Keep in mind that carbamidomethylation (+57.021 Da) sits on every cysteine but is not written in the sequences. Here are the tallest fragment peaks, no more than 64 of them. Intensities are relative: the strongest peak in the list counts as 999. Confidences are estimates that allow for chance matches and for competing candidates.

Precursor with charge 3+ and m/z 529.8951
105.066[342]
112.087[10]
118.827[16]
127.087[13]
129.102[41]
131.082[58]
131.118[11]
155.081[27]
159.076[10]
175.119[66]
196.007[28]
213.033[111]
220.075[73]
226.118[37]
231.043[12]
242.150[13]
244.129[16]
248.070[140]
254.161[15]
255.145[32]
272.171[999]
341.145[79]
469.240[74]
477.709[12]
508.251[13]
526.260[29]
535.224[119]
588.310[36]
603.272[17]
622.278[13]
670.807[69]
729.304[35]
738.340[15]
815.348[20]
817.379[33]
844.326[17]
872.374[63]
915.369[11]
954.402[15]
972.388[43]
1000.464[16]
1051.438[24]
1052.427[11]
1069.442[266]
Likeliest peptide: SCPGADKGPDTDDPR
How sure: near certain, 99%
Not ruled out: none
Modifications: only the fixed ones
Chemical formula: C62H98N20O27S
Calculated monoisotopic mass: 1586.6631 Da
Precursor error: +0.2 ppm
Bonds covered: 8 of 14
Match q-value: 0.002
Protein: Protein kinase C alpha type (PRKCA, P17252)
Protein's organism: Homo sapiens
Precursor neutral mass: 1586.663 Da
Peptide ends: one end was not made by the enzyme
Order taken from the database: S1-C2, G4-D6, P9-D10, T11-D13
Fragment assignments: 272.17 is y2 | 248.07 is b2 | 341.15 is internal PGAD | 469.24 is internal PGADK | 220.08 is a2 | 670.81 is y13^2 | 175.12 is y1 | 872.37 is y8 | 226.12 is internal PGA | 255.15 is y2-17 | 526.26 is internal PGADKG | 155.08 is internal PG | 815.35 is y7 | 603.27 is y5 | 1000.46 is y9 | 244.13 is internal DK | 254.16 is y2-18 | 622.28 is y12^2 | 127.09 is internal PG-28 | 112.09 is imm. R-17

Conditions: Species: Homo sapiens. The sample: material: brain; extract: sarkosyl-insoluble fraction; clinical group: Parkinson's disease; method: label-free LC-MS/MS, Q Exactive Plus. The protease here was trypsin. Dissociation method: HCD.